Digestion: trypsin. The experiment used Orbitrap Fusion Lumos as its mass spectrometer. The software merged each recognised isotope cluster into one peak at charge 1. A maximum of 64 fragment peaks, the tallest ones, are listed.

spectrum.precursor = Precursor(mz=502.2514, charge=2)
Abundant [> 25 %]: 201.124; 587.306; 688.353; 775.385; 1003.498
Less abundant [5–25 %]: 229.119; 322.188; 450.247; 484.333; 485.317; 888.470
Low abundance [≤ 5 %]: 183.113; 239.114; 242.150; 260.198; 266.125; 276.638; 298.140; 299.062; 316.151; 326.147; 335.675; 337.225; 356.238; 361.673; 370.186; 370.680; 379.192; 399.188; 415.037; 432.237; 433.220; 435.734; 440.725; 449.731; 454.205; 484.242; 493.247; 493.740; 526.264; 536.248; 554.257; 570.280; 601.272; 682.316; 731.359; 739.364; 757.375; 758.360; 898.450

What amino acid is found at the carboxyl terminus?
R = arginine.

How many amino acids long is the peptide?
Residues: 8.

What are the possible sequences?
DLSTHQFR
Confidence: 0.99

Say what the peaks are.
201.124 a2 | 229.119 b2 | 239.114 int TH | 266.125 int HQ | 298.140 b3-H2O | 316.151 b3 | 322.188 y2 | 326.147 int STH | 335.675 y5-H2O²⁺ | 379.192 y6-H2O²⁺ | 399.188 b4-H2O | 432.237 y3-H2O | 433.220 y3-NH3 | 435.734 y7-H2O²⁺ | 450.247 y3 | 454.205 int STHQ | 493.247 precursor-H2O²⁺ | 493.740 precursor-NH3²⁺ | 526.264 a5 | 536.248 b5-H2O | 554.257 b5 | 570.280 y4-NH3 | 587.306 y4 | 682.316 b6 | 688.353 y5 | 757.375 y6-H2O | 758.360 y6-NH3 | 775.385 y6 | 888.470 y7 | 1003.498 precursor

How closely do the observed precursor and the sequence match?
Expected m/z 502.2514; deviation 0.0 ppm.

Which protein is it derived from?
Nucleoporin NUP159 (NUP159, P40477), residues 1333 to 1340.

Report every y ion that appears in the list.
y2, y3, y4, y5, y6 and y7.